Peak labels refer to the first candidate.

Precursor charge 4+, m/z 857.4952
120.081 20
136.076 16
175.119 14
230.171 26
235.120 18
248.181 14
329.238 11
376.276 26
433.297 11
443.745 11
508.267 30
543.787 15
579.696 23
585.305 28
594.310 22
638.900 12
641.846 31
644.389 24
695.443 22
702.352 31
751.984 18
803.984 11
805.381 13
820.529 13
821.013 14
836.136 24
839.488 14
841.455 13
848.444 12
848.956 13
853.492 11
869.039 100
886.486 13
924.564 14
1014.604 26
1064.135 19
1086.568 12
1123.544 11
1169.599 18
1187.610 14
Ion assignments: 869.039 [y11++], 376.276 [y1], 230.171 [whole tag], 1014.604 [y13++], 644.389 [b4], 579.696 [y11+++], 695.443 [y8++], 1064.135 [y14++], 1169.599 [b9-H2O], 235.120 [int(PH)], 751.984 [y9++], 136.076 [Imm-Y], 1187.610 [b9], 924.564 [y12-NH3++], 886.486 [b6], 638.900 [y7++], 1086.568 [b8], 329.238 [b1]
Peptide: (+229.16)-VSLDNQEATIVYQPHLITAEEIK(+229.16)K(+229.16)
Probability correct: 0.99
PTMs: a TMT 6/10/11-plex tag on the N-terminus, a TMT 6/10/11-plex tag on K23 and a TMT 6/10/11-plex tag on K24
Explained intensity: 52%
Backbone bonds with an ion: 12 of 23

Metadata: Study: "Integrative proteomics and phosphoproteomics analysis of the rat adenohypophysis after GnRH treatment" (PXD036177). Origin (species): Rattus norvegicus. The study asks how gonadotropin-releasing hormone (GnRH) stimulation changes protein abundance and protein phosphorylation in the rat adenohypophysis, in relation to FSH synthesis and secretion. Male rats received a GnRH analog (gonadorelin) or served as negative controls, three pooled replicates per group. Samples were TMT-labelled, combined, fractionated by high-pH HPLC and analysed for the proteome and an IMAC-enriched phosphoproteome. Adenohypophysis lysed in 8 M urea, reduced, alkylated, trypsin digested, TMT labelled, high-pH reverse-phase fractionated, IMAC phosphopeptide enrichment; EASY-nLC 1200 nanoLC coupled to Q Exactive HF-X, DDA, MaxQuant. Digestion: trypsin. For these spectra the fragmentation method was HCD.